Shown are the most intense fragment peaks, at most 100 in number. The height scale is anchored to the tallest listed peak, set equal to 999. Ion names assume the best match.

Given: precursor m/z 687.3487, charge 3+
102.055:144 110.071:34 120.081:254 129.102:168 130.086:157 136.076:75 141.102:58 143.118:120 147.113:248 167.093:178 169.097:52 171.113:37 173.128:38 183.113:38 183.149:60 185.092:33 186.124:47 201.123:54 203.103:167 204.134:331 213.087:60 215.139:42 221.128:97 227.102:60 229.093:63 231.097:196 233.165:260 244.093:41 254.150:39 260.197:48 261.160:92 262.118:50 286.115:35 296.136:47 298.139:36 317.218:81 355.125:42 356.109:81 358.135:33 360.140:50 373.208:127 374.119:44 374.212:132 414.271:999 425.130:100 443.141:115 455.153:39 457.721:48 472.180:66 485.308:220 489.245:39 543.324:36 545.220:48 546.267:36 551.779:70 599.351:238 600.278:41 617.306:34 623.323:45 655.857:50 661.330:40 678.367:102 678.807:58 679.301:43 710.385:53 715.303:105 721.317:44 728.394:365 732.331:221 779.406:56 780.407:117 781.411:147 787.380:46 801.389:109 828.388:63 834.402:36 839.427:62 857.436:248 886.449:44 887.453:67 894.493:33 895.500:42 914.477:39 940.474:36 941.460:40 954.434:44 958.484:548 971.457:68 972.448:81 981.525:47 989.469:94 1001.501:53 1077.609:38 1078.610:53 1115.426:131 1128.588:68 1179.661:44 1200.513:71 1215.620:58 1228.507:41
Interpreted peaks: -
First choice: no confident match
Measured neutral mass: 2059.024 Da

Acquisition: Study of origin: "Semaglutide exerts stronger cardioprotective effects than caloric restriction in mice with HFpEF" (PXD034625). Material from Mus musculus was analysed. The sample: material: blood plasma. Protease for the digest: trypsin. Fragmentation technique: HCD.